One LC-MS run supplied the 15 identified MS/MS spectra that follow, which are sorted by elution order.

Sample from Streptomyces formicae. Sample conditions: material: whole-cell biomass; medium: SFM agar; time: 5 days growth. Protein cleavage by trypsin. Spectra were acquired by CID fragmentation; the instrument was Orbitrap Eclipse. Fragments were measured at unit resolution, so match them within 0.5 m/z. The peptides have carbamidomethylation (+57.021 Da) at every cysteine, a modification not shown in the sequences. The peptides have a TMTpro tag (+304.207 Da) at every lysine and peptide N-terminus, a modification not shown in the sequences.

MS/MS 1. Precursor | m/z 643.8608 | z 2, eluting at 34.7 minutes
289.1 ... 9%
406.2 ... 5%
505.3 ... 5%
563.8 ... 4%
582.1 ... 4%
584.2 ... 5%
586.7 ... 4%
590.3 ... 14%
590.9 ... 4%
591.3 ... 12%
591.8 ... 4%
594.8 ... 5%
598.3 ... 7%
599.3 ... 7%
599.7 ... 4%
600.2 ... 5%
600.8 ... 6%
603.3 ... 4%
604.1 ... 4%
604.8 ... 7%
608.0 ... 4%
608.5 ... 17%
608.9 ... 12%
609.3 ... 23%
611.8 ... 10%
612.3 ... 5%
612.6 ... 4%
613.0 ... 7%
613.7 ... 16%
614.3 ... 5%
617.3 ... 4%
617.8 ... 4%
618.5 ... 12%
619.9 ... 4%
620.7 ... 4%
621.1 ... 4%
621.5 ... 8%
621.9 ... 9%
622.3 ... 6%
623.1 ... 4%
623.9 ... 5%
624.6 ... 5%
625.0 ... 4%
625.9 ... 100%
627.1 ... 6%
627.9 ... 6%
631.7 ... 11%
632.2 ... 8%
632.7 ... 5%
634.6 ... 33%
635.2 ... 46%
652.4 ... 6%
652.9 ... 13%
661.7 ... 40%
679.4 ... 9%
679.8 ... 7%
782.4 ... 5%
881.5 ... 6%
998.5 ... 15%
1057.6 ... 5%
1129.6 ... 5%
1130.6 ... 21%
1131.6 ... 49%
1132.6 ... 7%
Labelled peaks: [(289.1, "y2"), (782.4, "y6"), (881.5, "y7"), (406.2, "b1"), (505.3, "b2"), (618.5, "b3"), (998.5, "b6"), (590.3, "a3"), (635.2, "precursor-H2O++")]
Call: TVLHNENR
Conf.: high

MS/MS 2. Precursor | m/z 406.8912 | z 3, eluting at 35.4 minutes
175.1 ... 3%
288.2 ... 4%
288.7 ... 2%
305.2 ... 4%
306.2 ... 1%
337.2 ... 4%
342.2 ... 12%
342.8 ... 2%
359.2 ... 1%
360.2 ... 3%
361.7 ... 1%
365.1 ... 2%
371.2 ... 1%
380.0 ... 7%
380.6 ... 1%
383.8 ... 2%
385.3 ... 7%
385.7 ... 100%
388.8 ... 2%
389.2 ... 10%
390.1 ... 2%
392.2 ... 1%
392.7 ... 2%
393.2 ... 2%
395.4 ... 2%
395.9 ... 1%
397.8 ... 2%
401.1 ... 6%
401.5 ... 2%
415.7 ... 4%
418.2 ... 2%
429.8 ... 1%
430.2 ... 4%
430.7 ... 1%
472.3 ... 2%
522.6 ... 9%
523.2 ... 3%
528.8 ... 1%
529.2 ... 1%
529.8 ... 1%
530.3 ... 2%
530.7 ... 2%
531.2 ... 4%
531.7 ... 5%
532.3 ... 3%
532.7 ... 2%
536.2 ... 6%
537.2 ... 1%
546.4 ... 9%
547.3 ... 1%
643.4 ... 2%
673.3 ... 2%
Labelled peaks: [(175.1, "y1"), (389.2, "y3"), (536.2, "y4"), (673.3, "y5"), (337.2, "y5++"), (418.2, "b1"), (546.4, "b2"), (342.2, "b3++"), (415.7, "b4++"), (522.6, "b6++"), (390.1, "y3 13C"), (537.2, "y4 13C"), (547.3, "b2 13C")]
Call: LQHM[+15.9949]VDR
Conf.: very high

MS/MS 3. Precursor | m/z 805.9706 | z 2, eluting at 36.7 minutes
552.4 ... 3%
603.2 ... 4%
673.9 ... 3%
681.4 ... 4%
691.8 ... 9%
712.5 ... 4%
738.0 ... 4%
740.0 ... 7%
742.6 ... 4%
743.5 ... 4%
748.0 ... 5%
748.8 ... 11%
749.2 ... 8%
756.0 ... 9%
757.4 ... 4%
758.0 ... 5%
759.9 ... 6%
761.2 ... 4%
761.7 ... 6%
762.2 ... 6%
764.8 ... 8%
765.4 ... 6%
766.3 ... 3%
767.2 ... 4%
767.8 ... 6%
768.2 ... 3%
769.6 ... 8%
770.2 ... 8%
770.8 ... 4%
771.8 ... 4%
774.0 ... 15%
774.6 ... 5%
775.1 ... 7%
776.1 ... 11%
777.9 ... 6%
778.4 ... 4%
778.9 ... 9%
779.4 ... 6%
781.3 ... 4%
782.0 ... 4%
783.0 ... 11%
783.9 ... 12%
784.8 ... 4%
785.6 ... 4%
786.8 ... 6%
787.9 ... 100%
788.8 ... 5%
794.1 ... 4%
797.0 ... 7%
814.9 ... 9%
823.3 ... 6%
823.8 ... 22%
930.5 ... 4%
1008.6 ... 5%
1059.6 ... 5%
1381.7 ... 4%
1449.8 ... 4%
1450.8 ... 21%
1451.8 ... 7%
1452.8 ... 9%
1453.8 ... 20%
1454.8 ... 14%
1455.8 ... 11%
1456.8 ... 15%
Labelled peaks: [(552.4, "y2"), (681.4, "y3"), (1008.6, "y6"), (603.2, "b3"), (930.5, "b6"), (1059.6, "b7")]
Call: AARPTEETK
Conf.: high

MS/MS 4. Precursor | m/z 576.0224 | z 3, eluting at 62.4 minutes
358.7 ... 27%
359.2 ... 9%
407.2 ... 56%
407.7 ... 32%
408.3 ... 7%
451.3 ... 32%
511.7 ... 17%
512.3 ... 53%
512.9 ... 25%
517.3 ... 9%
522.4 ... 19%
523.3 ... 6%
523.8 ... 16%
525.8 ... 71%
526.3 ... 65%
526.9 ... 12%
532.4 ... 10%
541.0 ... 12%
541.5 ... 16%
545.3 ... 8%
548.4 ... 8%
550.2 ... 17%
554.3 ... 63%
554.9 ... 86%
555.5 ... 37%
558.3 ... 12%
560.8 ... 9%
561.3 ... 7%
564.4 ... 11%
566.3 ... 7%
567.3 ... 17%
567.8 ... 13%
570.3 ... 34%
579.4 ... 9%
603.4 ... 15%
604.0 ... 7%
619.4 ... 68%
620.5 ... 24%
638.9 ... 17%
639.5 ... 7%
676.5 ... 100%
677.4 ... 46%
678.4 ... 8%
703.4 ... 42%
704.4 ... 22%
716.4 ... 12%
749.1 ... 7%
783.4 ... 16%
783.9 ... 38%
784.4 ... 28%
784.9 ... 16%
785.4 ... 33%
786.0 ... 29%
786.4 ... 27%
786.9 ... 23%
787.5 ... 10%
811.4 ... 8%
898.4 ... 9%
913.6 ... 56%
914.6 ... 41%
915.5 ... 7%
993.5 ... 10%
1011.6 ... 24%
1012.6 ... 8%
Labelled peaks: [(451.3, "y1"), (522.4, "y2"), (619.4, "y3"), (676.5, "y4"), (407.2, "y5++"), (512.3, "y7++"), (703.4, "b4"), (913.6, "b6"), (525.8, "b7++"), (554.3, "b8++"), (545.3, "b8-H2O++"), (570.3, "precursor-H2O+++"), (523.3, "y2 13C"), (620.5, "y3 13C"), (677.4, "y4 13C"), (704.4, "b4 13C"), (914.6, "b6 13C")]
Call: LVGEPLHGPAK
Conf.: very high

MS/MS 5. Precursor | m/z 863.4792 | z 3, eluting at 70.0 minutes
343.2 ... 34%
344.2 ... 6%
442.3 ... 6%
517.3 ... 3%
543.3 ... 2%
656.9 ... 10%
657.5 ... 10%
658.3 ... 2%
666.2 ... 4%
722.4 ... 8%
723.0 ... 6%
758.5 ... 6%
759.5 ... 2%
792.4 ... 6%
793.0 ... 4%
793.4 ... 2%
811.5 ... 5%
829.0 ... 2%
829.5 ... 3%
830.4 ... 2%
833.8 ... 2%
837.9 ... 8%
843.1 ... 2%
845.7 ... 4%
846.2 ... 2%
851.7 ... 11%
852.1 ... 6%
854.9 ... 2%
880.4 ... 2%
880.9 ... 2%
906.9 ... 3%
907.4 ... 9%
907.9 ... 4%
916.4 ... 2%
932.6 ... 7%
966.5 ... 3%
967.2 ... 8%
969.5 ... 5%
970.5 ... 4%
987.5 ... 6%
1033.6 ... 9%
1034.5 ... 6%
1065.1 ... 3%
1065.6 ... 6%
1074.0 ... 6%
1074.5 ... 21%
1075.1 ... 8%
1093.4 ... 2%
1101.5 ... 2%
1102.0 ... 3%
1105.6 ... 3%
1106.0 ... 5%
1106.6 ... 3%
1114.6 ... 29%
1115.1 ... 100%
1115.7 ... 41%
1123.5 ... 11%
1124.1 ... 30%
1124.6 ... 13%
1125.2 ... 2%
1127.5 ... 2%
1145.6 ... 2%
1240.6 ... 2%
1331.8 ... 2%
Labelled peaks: [(343.2, "y3"), (442.3, "y4"), (543.3, "y5"), (657.5, "y6"), (758.5, "y7"), (829.5, "y8"), (987.5, "y10"), (1145.6, "y12"), (829.0, "y17++"), (932.6, "b7"), (1033.6, "b8"), (722.4, "b12++"), (1074.5, "b20++"), (1124.1, "b21++"), (811.5, "y8-H2O"), (969.5, "y10-H2O"), (1065.1, "b20-H2O++"), (1115.1, "b21-H2O++"), (907.4, "b17-H2O++ or b17-NH3++"), (658.3, "y6 13C"), (759.5, "y7 13C"), (830.4, "y8 13C"), (1034.5, "b8 13C")]
Call: TGPGTTITPTVLSAGTATNTVPAR
Conf.: high

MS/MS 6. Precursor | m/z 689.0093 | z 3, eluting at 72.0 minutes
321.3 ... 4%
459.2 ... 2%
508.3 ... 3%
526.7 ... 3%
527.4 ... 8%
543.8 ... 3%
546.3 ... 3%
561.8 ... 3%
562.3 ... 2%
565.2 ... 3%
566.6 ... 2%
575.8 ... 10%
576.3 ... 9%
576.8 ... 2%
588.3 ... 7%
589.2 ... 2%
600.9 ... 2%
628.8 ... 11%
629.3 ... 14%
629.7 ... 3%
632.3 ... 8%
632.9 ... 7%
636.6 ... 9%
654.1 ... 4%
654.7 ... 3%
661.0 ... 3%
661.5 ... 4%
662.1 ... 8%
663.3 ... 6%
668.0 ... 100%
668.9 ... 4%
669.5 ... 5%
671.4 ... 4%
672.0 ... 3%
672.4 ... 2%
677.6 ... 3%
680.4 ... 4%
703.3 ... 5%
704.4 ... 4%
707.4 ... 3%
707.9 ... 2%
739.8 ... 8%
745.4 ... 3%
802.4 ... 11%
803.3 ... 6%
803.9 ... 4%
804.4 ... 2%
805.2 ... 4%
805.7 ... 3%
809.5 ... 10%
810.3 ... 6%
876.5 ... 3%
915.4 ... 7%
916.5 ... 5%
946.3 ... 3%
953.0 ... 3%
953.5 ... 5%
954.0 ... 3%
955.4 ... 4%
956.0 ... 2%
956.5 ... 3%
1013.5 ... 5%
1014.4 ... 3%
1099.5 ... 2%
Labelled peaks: [(459.2, "y3"), (588.3, "y4"), (703.3, "y5"), (802.4, "y6"), (915.4, "y7"), (526.7, "y8++"), (629.3, "y10++"), (809.5, "b4"), (1013.5, "b6"), (575.8, "b7++"), (632.3, "b8++"), (803.9, "b11++"), (589.2, "y4 13C"), (803.3, "y6 13C"), (810.3, "b4 13C"), (1014.4, "b6 13C")]
Call: EM[+15.9949]LDGFHLVDEHFR
Conf.: very high

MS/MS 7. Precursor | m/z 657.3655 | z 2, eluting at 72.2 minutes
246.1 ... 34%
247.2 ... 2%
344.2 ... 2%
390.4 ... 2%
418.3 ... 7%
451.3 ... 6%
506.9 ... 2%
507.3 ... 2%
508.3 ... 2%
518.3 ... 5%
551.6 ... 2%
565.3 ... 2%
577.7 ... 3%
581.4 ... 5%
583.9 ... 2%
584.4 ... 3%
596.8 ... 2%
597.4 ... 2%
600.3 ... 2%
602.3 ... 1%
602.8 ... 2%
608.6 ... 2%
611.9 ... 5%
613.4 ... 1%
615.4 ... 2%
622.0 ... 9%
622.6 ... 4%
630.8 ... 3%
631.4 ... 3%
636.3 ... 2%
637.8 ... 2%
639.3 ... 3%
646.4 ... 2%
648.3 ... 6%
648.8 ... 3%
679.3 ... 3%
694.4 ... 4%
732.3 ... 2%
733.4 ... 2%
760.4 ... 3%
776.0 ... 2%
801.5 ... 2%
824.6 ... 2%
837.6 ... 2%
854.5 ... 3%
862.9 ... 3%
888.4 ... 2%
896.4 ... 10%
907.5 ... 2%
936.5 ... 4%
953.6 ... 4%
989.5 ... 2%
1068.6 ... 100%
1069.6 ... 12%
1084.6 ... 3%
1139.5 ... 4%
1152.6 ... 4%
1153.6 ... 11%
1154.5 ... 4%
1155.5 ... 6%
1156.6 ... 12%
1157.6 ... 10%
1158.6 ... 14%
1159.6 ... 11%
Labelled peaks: [(246.1, "y2"), (733.4, "y6"), (896.4, "y7"), (418.3, "b1"), (581.4, "b2"), (694.4, "b3"), (854.5, "b4"), (953.6, "b5"), (1068.6, "b6"), (1139.5, "b7"), (390.4, "a1"), (1069.6, "b6 13C")]
Call: LYLCVDAR
Conf.: very high

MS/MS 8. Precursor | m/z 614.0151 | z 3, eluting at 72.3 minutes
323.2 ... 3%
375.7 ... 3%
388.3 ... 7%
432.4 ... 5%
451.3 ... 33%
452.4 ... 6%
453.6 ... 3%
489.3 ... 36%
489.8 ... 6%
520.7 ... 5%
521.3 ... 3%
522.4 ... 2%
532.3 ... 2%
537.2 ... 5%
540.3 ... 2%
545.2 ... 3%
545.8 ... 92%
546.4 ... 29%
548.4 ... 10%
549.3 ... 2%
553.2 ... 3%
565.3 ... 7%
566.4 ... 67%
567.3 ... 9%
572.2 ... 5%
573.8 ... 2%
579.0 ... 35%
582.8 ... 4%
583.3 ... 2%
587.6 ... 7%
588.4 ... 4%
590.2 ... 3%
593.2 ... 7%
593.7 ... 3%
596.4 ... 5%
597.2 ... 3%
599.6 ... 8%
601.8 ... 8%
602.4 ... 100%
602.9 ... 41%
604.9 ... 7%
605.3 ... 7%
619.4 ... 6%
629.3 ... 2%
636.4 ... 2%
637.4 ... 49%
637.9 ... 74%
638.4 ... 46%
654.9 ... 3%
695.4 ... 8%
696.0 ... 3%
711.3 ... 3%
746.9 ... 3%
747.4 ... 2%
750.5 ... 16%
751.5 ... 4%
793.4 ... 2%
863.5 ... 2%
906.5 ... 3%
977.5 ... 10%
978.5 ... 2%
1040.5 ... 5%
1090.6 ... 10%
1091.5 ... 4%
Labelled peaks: [(451.3, "y1"), (566.4, "y2"), (637.4, "y3"), (750.5, "y4"), (863.5, "y5"), (793.4, "b5"), (906.5, "b6"), (977.5, "b7"), (489.3, "b7++"), (1090.6, "b8"), (545.8, "b8++"), (602.4, "b9++"), (637.9, "b10++"), (695.4, "b11++"), (548.4, "y2-H2O"), (619.4, "y3-H2O"), (452.4, "y1 13C"), (567.3, "y2 13C"), (751.5, "y4 13C"), (978.5, "b7 13C"), (1091.5, "b8 13C")]
Call: DDSGNLALIADK
Conf.: very high

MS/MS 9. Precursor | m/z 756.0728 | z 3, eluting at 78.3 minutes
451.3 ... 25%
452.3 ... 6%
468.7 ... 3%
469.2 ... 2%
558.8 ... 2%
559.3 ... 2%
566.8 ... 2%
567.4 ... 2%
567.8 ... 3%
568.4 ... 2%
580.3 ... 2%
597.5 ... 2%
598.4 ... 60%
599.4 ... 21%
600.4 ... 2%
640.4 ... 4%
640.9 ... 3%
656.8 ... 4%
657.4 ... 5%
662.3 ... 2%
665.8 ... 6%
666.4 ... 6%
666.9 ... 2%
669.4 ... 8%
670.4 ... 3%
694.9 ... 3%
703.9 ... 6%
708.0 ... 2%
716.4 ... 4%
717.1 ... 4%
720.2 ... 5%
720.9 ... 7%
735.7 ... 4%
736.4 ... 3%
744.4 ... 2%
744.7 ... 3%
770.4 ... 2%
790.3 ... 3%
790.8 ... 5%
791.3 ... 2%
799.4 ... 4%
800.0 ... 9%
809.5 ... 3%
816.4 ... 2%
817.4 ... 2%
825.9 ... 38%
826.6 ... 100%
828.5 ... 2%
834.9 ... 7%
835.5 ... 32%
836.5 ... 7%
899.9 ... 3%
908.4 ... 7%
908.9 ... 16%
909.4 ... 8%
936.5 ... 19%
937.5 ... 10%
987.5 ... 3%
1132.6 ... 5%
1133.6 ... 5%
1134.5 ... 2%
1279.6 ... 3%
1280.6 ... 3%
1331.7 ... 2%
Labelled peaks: [(451.3, "y1"), (598.4, "y2"), (669.4, "y3"), (987.5, "y6"), (567.8, "y7++"), (665.8, "y9++"), (716.4, "y10++"), (816.4, "y12++"), (736.4, "b5"), (835.5, "b6"), (936.5, "b7"), (1132.6, "b9"), (566.8, "b9++"), (1279.6, "b10"), (640.4, "b10++"), (799.4, "b13++"), (908.9, "b15++"), (580.3, "y2-H2O"), (809.5, "y5-H2O"), (825.9, "b14-H2O++"), (452.3, "y1 13C"), (599.4, "y2 13C"), (670.4, "y3 13C"), (836.5, "b6 13C"), (937.5, "b7 13C")]
Call: GGDTTVTPVFCGTAFK
Conf.: very high

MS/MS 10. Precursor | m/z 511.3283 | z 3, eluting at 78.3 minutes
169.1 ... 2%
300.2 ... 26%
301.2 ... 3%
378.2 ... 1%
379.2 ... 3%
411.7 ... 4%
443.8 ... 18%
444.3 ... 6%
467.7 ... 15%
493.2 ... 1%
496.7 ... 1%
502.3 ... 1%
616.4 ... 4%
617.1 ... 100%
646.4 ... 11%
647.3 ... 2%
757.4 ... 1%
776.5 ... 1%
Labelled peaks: [(300.2, "y3"), (443.8, "y6++"), (646.4, "b3"), (617.1, "b6++"), (647.3, "b3 13C")]
Call: VELPGKPAL
Conf.: high

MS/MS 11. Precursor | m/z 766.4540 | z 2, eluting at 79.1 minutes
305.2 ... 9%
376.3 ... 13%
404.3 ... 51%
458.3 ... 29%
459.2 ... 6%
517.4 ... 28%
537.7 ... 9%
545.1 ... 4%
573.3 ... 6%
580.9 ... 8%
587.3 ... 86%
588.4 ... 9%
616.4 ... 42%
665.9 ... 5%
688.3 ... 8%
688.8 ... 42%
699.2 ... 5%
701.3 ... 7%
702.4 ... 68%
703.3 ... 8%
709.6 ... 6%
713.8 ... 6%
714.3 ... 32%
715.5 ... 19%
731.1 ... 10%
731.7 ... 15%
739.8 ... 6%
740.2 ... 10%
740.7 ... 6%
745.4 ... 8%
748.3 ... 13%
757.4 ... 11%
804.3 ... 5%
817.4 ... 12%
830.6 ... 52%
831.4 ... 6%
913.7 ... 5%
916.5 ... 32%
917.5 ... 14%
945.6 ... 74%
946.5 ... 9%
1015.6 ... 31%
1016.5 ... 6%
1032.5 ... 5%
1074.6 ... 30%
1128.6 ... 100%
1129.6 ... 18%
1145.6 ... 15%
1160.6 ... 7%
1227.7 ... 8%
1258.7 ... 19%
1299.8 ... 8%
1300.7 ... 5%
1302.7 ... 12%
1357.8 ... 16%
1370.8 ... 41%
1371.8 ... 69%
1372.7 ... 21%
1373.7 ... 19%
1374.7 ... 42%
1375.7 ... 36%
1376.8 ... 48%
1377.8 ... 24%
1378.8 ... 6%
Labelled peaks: [(458.3, "y4"), (587.3, "y5"), (702.4, "y6"), (817.4, "y7"), (916.5, "y8"), (1015.6, "y9"), (1128.6, "y10"), (404.3, "b1"), (517.4, "b2"), (616.4, "b3"), (715.5, "b4"), (830.6, "b5"), (945.6, "b6"), (1074.6, "b7"), (1145.6, "b8"), (1258.7, "b9"), (1357.8, "b10"), (376.3, "a1"), (757.4, "precursor-H2O++"), (459.2, "y4 13C"), (703.3, "y6 13C"), (917.5, "y8 13C"), (946.5, "b6 13C"), (1016.5, "y9 13C"), (1129.6, "y10 13C")]
Call: VLVVDDEALVR
Conf.: very high

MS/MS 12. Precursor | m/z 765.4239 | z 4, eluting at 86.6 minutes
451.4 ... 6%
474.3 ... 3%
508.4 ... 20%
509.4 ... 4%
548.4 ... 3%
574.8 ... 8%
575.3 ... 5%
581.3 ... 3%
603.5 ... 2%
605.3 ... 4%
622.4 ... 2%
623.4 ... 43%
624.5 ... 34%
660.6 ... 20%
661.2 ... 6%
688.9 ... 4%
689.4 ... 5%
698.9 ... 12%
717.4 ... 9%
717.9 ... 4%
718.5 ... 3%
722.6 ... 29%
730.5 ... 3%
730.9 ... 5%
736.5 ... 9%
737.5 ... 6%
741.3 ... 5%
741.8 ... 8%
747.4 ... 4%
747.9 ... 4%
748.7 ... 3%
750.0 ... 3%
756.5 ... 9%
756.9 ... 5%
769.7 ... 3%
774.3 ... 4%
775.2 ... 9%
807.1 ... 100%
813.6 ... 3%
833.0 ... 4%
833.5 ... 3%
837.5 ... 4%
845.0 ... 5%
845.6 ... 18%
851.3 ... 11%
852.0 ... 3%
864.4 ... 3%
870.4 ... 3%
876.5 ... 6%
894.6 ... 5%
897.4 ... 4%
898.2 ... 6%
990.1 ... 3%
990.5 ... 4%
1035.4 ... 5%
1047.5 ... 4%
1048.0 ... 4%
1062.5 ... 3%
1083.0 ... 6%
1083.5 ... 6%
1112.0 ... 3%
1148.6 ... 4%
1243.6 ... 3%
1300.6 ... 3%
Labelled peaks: [(451.4, "y1"), (508.4, "y2"), (623.4, "y3"), (736.5, "y4"), (837.5, "y5"), (894.6, "y6"), (813.6, "y10++"), (1035.4, "b7"), (1148.6, "b8"), (574.8, "b8++"), (717.4, "b11++"), (990.1, "b13++"), (1047.5, "b14++"), (605.3, "y3-H2O"), (509.4, "y2 13C")]
Call: ESGLNDDLVEGLKDAGTLDGK
Conf.: very high

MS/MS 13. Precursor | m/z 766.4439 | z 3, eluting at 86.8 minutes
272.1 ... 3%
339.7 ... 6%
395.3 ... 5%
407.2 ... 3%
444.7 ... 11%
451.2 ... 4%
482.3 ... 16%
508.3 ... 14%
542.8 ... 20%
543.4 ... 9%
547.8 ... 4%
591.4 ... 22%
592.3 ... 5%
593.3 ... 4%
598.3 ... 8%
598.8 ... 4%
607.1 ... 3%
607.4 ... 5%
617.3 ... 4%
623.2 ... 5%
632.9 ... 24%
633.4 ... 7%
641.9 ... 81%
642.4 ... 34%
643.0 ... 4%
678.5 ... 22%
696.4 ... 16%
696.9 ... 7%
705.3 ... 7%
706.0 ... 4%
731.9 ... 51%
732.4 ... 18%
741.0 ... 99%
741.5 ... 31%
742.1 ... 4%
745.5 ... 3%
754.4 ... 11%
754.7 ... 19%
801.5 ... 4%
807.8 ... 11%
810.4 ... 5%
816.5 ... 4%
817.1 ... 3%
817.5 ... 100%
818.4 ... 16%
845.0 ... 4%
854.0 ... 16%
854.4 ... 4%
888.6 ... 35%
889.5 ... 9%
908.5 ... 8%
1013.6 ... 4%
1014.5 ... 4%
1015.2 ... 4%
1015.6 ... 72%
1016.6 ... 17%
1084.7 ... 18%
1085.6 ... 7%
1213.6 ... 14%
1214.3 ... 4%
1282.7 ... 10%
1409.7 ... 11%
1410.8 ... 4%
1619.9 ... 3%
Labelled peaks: [(272.1, "y2"), (482.3, "y4"), (678.5, "y6"), (339.7, "y6++"), (888.6, "y8"), (444.7, "y8++"), (1084.7, "y10"), (542.8, "y10++"), (1282.7, "y12"), (641.9, "y12++"), (741.0, "y14++"), (854.0, "y16++"), (591.4, "b4"), (817.5, "b6"), (1015.6, "b8"), (508.3, "b8++"), (1213.6, "b10"), (607.4, "b10++"), (1409.7, "b12"), (705.3, "b12++"), (754.4, "b13++"), (1619.9, "b14"), (810.4, "b14++"), (908.5, "b16++"), (1013.6, "b18++"), (632.9, "y12-H2O++"), (731.9, "y14-H2O++"), (598.3, "b10-H2O++"), (696.4, "b12-H2O++"), (801.5, "b14-H2O++"), (592.3, "b4 13C"), (818.4, "b6 13C"), (1016.6, "b8 13C"), (1085.6, "y10 13C"), (1410.8, "b12 13C")]
Call: ASGAPEPTPTPVPIPVPIPR
Conf.: very high

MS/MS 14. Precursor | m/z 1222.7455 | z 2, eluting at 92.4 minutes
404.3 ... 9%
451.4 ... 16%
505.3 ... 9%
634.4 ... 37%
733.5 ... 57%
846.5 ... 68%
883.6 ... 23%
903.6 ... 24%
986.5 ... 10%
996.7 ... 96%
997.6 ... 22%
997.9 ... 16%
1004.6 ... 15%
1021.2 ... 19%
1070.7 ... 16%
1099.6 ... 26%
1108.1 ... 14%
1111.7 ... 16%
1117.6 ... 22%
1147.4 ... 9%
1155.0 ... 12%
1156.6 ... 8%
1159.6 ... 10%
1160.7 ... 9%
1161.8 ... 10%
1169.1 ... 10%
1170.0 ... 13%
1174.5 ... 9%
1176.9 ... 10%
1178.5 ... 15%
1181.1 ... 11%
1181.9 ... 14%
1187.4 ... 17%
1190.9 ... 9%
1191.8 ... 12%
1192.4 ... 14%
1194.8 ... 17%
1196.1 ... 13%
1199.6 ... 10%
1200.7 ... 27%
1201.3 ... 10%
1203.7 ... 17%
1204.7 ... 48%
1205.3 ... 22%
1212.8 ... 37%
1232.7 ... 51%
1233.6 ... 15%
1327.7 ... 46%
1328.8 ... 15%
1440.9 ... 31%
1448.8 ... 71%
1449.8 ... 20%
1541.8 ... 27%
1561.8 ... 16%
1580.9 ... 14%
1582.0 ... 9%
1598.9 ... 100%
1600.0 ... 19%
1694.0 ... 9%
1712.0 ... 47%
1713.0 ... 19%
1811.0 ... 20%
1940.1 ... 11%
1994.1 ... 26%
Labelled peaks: [(451.4, "y1"), (883.6, "y2"), (996.7, "y3"), (1111.7, "y4"), (1212.8, "y5"), (1327.7, "y6"), (1440.9, "y7"), (1541.8, "y8"), (1598.9, "y9"), (1712.0, "y10"), (1811.0, "y11"), (1940.1, "y12"), (1021.2, "y13++"), (404.3, "b1"), (505.3, "b2"), (634.4, "b3"), (733.5, "b4"), (846.5, "b5"), (903.6, "b6"), (1004.6, "b7"), (1117.6, "b8"), (1232.7, "b9"), (1448.8, "b11"), (1561.8, "b12"), (1994.1, "b13"), (1194.8, "y5-H2O"), (1580.9, "y9-H2O"), (1694.0, "y10-H2O"), (986.5, "b7-H2O"), (1099.6, "b8-H2O"), (1204.7, "a9"), (997.6, "y3 13C"), (1233.6, "b9 13C"), (1328.8, "y6 13C"), (1449.8, "b11 13C"), (1600.0, "y9 13C"), (1713.0, "y10 13C")]
Call: VTEVLGTLDTDLKK
Conf.: very high

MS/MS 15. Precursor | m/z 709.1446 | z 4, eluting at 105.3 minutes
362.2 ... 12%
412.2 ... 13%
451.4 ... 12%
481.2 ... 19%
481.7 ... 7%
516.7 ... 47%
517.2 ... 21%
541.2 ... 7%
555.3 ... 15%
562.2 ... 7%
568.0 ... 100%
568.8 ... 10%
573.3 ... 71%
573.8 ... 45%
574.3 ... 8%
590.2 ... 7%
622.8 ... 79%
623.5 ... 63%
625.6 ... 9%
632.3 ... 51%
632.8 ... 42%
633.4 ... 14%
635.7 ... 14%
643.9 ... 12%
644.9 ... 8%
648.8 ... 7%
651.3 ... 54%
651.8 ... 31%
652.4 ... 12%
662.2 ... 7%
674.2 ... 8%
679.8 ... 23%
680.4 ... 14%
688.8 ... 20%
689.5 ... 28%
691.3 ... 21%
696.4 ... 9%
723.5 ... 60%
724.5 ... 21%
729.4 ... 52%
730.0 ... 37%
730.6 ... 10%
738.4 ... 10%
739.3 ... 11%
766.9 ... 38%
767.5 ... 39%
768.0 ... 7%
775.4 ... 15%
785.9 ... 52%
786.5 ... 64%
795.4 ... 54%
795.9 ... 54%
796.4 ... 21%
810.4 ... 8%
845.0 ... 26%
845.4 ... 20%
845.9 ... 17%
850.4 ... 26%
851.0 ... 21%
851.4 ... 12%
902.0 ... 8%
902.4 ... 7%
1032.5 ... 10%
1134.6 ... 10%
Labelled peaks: [(555.3, "y5"), (723.5, "y7"), (362.2, "y7++"), (1134.6, "y11"), (568.0, "y11++"), (632.3, "y12++"), (688.8, "y13++"), (738.4, "y14++"), (766.9, "y15++"), (795.4, "y16++"), (845.0, "y17++"), (902.0, "y18++"), (662.2, "b4"), (775.4, "b5"), (1032.5, "b7"), (729.4, "b12++"), (785.9, "b13++"), (850.4, "b14++"), (724.5, "y7 13C")]
Call: ADNGLWAIVGGVLEPGEQPAPAIVR
Conf.: very high